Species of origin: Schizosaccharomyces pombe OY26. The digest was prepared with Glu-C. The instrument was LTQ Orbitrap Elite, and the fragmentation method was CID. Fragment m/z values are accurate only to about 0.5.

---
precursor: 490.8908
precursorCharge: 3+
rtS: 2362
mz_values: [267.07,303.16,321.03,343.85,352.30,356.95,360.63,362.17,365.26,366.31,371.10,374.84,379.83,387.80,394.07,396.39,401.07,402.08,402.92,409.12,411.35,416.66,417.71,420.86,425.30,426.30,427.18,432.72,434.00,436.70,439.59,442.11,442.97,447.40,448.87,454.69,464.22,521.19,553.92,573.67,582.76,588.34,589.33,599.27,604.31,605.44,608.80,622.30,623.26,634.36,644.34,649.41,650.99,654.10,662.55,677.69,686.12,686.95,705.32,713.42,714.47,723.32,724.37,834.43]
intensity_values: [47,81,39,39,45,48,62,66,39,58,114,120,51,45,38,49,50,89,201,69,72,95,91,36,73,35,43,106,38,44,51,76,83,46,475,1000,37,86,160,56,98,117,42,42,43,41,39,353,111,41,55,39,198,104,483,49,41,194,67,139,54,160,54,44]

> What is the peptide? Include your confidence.
VARFNC[Carbamidomethyl]TTRGC[Carbamidomethyl]E
Confidence: very strong

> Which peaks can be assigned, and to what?
y3+ +GC[Carbamidomethyl]E	365.26
y4+ +R	521.19
y5+ +T	622.30
y6+ +T	723.32
y6++	362.17
y10++	650.99
b5+	588.34
b6++ +C[Carbamidomethyl]	374.84
b9++ +TTR	553.92
b10++ +G	582.76
b11++ +C[Carbamidomethyl]	662.55
b5+ iso1	589.33
y5+ iso1	623.26
y6+ iso1	724.37

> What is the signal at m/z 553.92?
The peak at m/z 553.92 is b9++: the first 9 residues (VARFNCTTR), charge 2+.

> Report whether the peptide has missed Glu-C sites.
No missed sites.

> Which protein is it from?
Uba3-binding protein but2 (but2, P87167), residues 329 to 340.